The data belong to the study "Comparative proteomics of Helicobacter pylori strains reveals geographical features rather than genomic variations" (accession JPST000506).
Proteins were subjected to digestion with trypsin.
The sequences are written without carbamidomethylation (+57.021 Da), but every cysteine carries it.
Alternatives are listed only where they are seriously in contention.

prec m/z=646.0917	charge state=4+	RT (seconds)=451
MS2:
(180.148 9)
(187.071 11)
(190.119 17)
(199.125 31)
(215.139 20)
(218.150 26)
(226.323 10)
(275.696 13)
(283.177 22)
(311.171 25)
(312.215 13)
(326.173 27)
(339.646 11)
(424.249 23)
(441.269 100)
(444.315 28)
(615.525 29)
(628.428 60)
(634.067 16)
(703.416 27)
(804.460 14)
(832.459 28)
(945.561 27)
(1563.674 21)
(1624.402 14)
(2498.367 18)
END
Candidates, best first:
1. NPVLPIDAETLSADEALECVLLAK | high
Modifications: only the fixed ones
Elemental formula: C113H189N27O39S
Calculated mass: 2580.3357 Da
Intensity explained: 29%
Bond coverage: 5 of 23
Source protein: Biotin synthase (bioB, O25956)
Organism: Helicobacter pylori
Precursor neutral mass: 2580.338 Da
Stretches of unproven order: N1-V3, L4-L17, C19-V20, A23-K24
Labelled peaks:
m/z 218.150: y2
m/z 444.315: y4
m/z 703.416: y6
m/z 832.459: y7
m/z 311.171: b3
m/z 283.177: a3
m/z 326.173: internal PID